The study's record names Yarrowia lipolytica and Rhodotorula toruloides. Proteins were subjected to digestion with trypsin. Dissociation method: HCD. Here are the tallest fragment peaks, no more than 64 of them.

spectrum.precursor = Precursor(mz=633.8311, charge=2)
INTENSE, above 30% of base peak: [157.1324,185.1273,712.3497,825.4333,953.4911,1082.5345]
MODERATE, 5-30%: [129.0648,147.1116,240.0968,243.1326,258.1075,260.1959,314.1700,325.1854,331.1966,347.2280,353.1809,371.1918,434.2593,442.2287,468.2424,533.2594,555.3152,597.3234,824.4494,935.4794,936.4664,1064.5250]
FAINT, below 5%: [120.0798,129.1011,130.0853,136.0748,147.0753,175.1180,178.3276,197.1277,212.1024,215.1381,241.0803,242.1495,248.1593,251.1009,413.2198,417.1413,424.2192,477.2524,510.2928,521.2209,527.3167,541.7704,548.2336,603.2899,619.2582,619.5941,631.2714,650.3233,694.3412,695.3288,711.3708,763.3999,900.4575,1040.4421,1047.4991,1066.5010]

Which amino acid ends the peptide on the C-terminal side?
Lysine (K)

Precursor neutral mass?
Using (m/z − 1.00728) × 2, the mass is 1265.648 Da.

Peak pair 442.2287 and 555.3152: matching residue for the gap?
Taking the difference yields 113.0865, in agreement with leucine or isoleucine (L/I), residue mass 113.0841.

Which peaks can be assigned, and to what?
y1-H2O: 129.10
y1-NH3: 130.09
imm. Y: 136.07
y1: 147.11
a2: 157.13
b2: 185.13
int(LE-CO): 215.14
int(EQ-H2O): 240.10
int(QL): 242.15
int(LE): 243.13
int(YS): 251.10
int(EQ): 258.11
y2: 260.20
b3: 314.17
y3: 347.23
int(LEQ-H2O): 353.18
int(LEQ): 371.19
y7^2: 413.22
b4-H2O: 424.22
y4: 434.26
b4: 442.23
y8-H2O^2: 468.24
y8^2: 477.25
a5: 527.32
y9-NH3^2: 533.26
y9^2: 541.77
b5: 555.32
y5: 597.32
y6-H2O: 694.34
y6-NH3: 695.33
y6: 712.35
y7: 825.43
y8-H2O: 935.48
y8-NH3: 936.47
y8: 953.49
y9-H2O: 1064.53
y9: 1082.53

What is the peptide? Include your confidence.
* ALEQLN[Deamidated]YSSIK | high